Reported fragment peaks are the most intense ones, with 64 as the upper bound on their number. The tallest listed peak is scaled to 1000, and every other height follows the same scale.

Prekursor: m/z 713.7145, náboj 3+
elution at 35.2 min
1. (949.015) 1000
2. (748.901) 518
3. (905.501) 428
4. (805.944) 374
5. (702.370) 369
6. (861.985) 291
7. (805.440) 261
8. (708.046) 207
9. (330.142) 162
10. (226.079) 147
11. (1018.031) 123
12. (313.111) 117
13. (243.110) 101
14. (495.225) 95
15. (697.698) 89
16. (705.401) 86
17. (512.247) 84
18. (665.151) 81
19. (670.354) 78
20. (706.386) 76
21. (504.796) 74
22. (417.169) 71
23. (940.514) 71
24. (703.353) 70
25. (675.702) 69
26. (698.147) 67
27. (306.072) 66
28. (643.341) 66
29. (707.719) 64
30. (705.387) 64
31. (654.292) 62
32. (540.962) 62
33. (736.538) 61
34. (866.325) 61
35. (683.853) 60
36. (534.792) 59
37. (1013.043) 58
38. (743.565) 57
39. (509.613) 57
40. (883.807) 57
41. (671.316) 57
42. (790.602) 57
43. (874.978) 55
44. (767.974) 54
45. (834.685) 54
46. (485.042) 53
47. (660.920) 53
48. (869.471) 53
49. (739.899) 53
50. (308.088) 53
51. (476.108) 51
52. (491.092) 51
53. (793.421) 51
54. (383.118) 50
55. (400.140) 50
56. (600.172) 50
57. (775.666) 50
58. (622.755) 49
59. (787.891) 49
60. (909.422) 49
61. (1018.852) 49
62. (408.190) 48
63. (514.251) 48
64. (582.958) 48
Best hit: NQSSLLSGSSGIFKKDSASII
ID confidence: 90%
Not ruled out: none close
PTMs: none; Chemical formula: C92H155N25O33; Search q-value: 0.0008; Taxon: Mus musculus; Precursor neutral mass: 2138.122 Da; Order taken from the database: G8-I12, F13-I21
Annotation:
mz,ion
226.079,b_2-NH3
243.110,b_2
313.111,b_3-NH3
330.142,b_3
400.140,b_4-NH3
417.169,b_4
504.796,y_9^2
512.247,b_5-H2O
643.341,b_6
675.702,y_20^3
705.387,y_14^2
707.719,parent-H2O^3
708.046,parent-NH3^3
739.899,y_15-H2O^2
748.901,y_15^2
805.440,y_16^2
805.944,y_16^2 13C
861.985,y_17^2
905.501,y_18^2
940.514,y_19-NH3^2
949.015,y_19^2
1013.043,y_20^2

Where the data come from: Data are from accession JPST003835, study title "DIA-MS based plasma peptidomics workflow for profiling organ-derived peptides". Material from Mus musculus was analysed. Experimental condition: material: kidney; extract: endogenous peptide extract. No protease step here; the peptides were measured undigested. The instrument was timsTOF HT.